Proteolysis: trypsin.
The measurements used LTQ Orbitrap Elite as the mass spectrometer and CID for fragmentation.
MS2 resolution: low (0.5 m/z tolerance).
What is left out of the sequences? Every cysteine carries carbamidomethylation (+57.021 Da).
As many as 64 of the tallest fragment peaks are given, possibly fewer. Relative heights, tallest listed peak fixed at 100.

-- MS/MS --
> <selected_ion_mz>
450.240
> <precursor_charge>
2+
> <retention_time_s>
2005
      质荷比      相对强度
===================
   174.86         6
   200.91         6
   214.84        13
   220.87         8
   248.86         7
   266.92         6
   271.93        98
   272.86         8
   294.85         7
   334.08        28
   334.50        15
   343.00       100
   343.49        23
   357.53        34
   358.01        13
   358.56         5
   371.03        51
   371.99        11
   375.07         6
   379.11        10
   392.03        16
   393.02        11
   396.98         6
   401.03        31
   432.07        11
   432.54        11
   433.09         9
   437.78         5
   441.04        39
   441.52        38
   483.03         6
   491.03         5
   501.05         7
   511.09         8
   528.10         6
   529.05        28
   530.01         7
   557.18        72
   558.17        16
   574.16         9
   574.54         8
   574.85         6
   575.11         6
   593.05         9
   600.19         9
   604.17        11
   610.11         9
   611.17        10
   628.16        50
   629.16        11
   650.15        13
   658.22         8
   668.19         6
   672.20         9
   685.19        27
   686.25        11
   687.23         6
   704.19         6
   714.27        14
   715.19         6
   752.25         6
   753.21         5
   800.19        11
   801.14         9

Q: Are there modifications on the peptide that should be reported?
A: No, none.

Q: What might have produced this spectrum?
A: VDQWVPR, 99%

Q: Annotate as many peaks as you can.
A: 174.86 (y1), 214.84 (b2), 271.93 (y2), 343.00 (b3), 371.03 (y3), 371.99 (y3 iso1), 401.03 (y6(2+)), 441.04 (parent-18(2+)), 501.05 (a4), 511.09 (b4-18), 529.05 (b4), 530.01 (b4 iso1), 557.18 (y4), 558.17 (y4 iso1), 600.19 (a5), 610.11 (b5-18), 611.17 (b5-17), 628.16 (b5), 629.16 (b5 iso1), 668.19 (y5-17), 685.19 (y5), 686.25 (y5 iso1), 800.19 (y6)

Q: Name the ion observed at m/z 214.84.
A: The peak at m/z 214.84 is assigned to b2, which represents the first 2 residues (VD), charge 1+.